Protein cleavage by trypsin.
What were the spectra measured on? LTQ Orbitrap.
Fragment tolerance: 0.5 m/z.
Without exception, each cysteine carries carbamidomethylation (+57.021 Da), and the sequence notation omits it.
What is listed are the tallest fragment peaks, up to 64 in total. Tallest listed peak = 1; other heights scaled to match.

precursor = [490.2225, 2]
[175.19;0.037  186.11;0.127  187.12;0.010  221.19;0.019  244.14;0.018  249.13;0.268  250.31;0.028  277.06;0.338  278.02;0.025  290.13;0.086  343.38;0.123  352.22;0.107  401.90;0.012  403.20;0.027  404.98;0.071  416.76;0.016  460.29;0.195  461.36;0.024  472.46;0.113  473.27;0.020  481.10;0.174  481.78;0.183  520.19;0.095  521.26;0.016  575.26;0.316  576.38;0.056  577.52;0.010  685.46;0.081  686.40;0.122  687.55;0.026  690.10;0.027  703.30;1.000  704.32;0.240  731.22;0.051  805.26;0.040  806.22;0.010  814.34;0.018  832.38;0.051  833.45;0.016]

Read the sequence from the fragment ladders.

The precursor at m/z 490.2225 with charge 2+ has a neutral mass of 978.430 Da.

y ladder, read from the C-terminal end, beginning with water plus a proton (19.018):
y1 175.19: +156.17 = R
y2 290.13: +114.94 = D
y3 403.20: +113.07 = L/I
y4 460.29: +57.09 = G
y5 575.26: +114.97 = D
y6 703.30: +128.04 = K/Q
y7 832.38: +129.08 = E
Subtract the last y ion from the whole peptide (MH+): 147.06 = F

b series read N-terminus first; origin at a proton (1.007):
b2 277.06: +276.05 = a gap (could be E + F, or E + M(+15.99), or L/I + Y, in either order)
b4 520.19: +243.13 = a gap (could be D + K/Q, or E + N, or G + W, or R + S, in either order)
b 805.26: +285.07 = a gap (could be E + R, or V + W, in either order)
Interval from the last b ion to the full peptide (MH+ less H2O): 156.17 = R

The peptide that matches is FEQDGLDR, with a calculated mass of 978.441 Da. The steps do not tell L from I or K from Q, so the letters chosen there are not shown by the ladders.

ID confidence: very strong
Marked peaks:
- 175.19: y1
- 290.13: y2
- 403.20: y3
- 460.29: y4
- 575.26: y5
- 703.30: y6
- 352.22: y6++
- 832.38: y7
- 277.06: b2
- 520.19: b4
- 805.26: b7
- 343.38: y6-H2O++
- 814.34: y7-H2O
- 249.13: a2
- 481.10: precursor-H2O++
- 461.36: y4 isotope
- 521.26: b4 isotope
- 576.38: y5 isotope
- 704.32: y6 isotope
- 806.22: b7 isotope
- 833.45: y7 isotope